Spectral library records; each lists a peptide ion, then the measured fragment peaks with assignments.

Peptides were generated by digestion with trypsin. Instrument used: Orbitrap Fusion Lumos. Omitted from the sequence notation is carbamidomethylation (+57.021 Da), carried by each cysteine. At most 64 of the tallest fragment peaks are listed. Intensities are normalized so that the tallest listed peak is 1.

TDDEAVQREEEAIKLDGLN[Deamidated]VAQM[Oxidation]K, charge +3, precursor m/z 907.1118
1486.665|0.969 [b13]
1458.678|0.600 [a13]
1399.670|0.235
1382.694|0.215
1373.580|1.000 [b12]
1355.575|0.206 [b12-H2O]
1303.542|0.279
1302.557|0.476 [b11]
1257.597|0.201
1184.608|0.239
1173.495|0.238 [b10]
1169.641|0.236
1157.545|0.291
1105.553|0.418 [y10]
1070.557|0.292
1065.016|0.259
1064.500|0.213 [b19 2+]
1056.502|0.190
1042.532|0.249
1041.546|0.381
992.484|0.332 [y9]
965.424|0.171
940.501|0.159
928.476|0.355 [y9-CH4SO]
922.436|0.267
898.421|0.232
890.489|0.243
886.461|0.415
886.107|0.538
878.447|0.169
875.387|0.430
871.424|0.185
864.908|0.185
864.425|0.308 [b15 2+]
843.386|0.571
834.912|0.162
832.440|0.211
813.448|0.318 [y8-CH4SO]
725.326|0.146
678.293|0.172 [b12-H2O 2+]
617.330|0.150 [y11 2+]
532.190|0.181 [b5]
514.182|0.147 [b5-H2O]
493.242|0.272 [y4]
448.215|0.198
429.250|0.295
401.165|0.169 [int. DGLN[Deamidated]]
332.107|0.207 [b3]
325.156|0.142
294.150|0.269 [y2]
286.140|0.247 [int. LDG]
283.141|0.199
242.151|0.194
230.150|0.197 [y2-CH4SO]
228.135|0.164
217.082|0.198 [b2]
213.088|0.174
201.124|0.187
200.102|0.159
197.129|0.151
189.501|0.134
185.092|0.213
183.149|0.170
175.118|0.391
Conf.: strong

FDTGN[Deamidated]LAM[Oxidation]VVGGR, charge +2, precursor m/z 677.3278
1206.591|0.149 [y12]
1155.595|0.131
1142.599|0.313
1109.606|0.285
1091.548|0.318 [y11]
1078.596|0.120
1027.551|0.408 [y11-CH4SO]
1012.557|0.125
990.507|0.345 [y10]
945.487|0.282
933.482|0.243 [y9]
927.468|0.118
926.505|0.428 [y10-CH4SO]
869.486|0.290 [y9-CH4SO]
858.467|0.251
818.457|0.329 [y8]
793.454|0.192
774.374|0.111
754.459|0.353 [y8-CH4SO]
705.372|0.750 [y7]
680.374|0.155
668.352|0.214
659.339|0.172
641.374|0.653 [y7-CH4SO]
634.335|0.370 [y6]
570.335|0.341 [y6-CH4SO]
518.190|0.160 [b5-H2O]
487.299|0.341 [y5]
408.159|0.112
388.232|0.505 [y4]
386.214|0.167
385.210|0.153
292.130|0.216
289.163|0.554 [y3]
288.204|0.143
286.142|0.222 [int. GN[Deamidated]L]
285.158|0.105
279.098|0.113
274.104|0.313 [int. DTG]
263.103|0.570 [b2]
251.103|0.189
235.108|0.495 [a2]
229.119|0.241
226.119|0.222
217.134|0.130
217.098|0.151
217.080|0.132
201.124|0.268
199.181|0.112
199.108|0.119
185.165|0.187
185.129|0.136
183.149|0.175
181.097|0.117
175.119|0.406 [y1]
171.113|0.196
159.092|0.128
157.134|0.145
147.113|0.287
143.118|0.132
136.076|0.692
130.086|0.176
129.102|0.596
120.081|1.000 [imm(F)]
Conf.: very strong

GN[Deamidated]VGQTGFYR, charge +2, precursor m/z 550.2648
939.500|0.038
927.476|0.064 [y8]
900.455|0.038
849.449|0.157
833.410|0.052
832.427|0.083
831.434|0.046
828.401|1.000 [y7]
815.404|0.070
812.372|0.040
811.379|0.192 [y7-NH3]
810.388|0.090 [y7-H2O]
771.380|0.224 [y6]
754.357|0.064 [y6-NH3]
753.371|0.042 [y6-H2O]
738.347|0.039
735.853|0.041
735.398|0.058
704.357|0.073
686.376|0.101
672.367|0.042
643.321|0.501 [y5]
634.351|0.127
613.369|0.052
573.292|0.166
542.274|0.284 [y4]
489.268|0.039
485.250|0.048 [y3]
478.271|0.058
397.183|0.042
390.199|0.066
379.203|0.061
377.189|0.052 [y6-H2O 2+]
372.188|0.079
371.228|0.041
341.218|0.086
338.183|0.080 [y2]
329.146|0.040 [b4]
321.157|0.052 [y2-NH3]
311.136|0.040 [b4-H2O]
272.125|0.081 [b3]
265.122|0.038
261.156|0.069
251.102|0.057
244.130|0.064 [a3]
234.124|0.058
226.119|0.067
223.108|0.494
216.098|0.072
215.139|0.058
201.123|0.064
187.108|0.055
186.088|0.041 [int. GQ]
175.119|0.187 [y1]
173.128|0.050
173.056|0.080 [b2]
157.097|0.050 [int. VG]
147.113|0.127
145.061|0.040 [a2]
136.076|0.133 [imm(Y)]
130.086|0.066
130.065|0.071
129.102|0.235 [int. VG-CO]
120.081|0.080 [imm(F)]
Conf.: very strong